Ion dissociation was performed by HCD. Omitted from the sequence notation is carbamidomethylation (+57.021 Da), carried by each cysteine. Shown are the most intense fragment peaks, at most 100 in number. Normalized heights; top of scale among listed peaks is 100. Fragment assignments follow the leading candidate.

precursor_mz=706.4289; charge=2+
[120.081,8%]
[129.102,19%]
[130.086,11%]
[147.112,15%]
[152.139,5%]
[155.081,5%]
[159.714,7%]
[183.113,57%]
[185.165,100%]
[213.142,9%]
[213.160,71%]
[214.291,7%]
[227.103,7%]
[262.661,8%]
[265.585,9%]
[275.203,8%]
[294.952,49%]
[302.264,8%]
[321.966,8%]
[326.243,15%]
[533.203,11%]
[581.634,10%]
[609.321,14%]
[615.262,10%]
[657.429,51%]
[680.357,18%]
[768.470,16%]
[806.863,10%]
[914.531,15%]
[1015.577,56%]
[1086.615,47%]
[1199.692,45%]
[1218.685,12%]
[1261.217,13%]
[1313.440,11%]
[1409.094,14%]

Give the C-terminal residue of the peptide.
Lysine, K.

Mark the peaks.
147.112: y1, 657.429: y6, 914.531: y8, 1015.577: y9, 1086.615: y10, 1199.692: y11, 213.160: b2, 326.243: b3, 129.102: y1-H2O, 130.086: y1-NH3, 185.165: a2

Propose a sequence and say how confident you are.
VILATEQPLTAKK, 99%

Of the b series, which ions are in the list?
b2 and b3.

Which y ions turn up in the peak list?
y1, y6, y8, y9, y10 and y11.

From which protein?
Nucleotide exchange factor SIL1 (SIL1, Q9H173), residues 275 to 287.

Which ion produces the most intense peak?
Assignment for m/z 185.165: a2, i.e. the first 2 residues (VI), charge 1+, minus CO.